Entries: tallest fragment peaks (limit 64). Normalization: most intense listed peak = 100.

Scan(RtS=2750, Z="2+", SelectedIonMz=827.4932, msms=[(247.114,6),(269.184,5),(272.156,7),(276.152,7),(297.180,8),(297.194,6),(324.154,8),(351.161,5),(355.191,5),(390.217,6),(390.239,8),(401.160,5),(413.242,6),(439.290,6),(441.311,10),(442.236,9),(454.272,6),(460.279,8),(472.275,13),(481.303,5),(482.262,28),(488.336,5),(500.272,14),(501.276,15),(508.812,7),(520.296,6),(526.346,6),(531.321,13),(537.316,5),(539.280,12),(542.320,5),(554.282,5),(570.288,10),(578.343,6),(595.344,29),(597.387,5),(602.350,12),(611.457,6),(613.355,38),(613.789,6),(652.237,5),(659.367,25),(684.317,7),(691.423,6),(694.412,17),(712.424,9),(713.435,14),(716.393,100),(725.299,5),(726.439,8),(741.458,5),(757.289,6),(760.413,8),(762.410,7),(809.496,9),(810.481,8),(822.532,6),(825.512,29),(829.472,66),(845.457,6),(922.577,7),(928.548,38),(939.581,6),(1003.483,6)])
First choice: ISLADLIVLGGAAAIEK
Match confidence: 99%
Alternative assignments: none in contention
PTMs: none | Elemental formula: C75H132N18O23 | Calculated mass: 1652.9713 Da | Share of listed intensity explained: 56% | Cleavages seen: 10 of 16 | Protein: Catalase-peroxidase (katG, O31066) | Position in protein: 524-540 | Precursor neutral mass: 1652.972 Da | Order not shown by the fragments: I1-D5, A14-I15, E16-K17
Ion assignments:
* 276.152 = y(2)
* 460.279 = y(4)
* 531.321 = y(5)
* 602.350 = y(6)
* 659.367 = y(7)
* 716.393 = y(8)
* 829.472 = y(9)
* 928.548 = y(10)
* 500.272 = b(5)
* 613.355 = b(6)
* 726.439 = b(7)
* 825.512 = b(8)
* 482.262 = b(5)-H2O
* 595.344 = b(6)-H2O
* 472.275 = a(5)
* 413.242 = internal LADL

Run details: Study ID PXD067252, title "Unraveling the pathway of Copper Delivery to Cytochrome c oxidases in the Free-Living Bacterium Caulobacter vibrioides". Sample from Caulobacter vibrioides NA1000. Proteolysis: trypsin. Recorded on timsTOF Pro.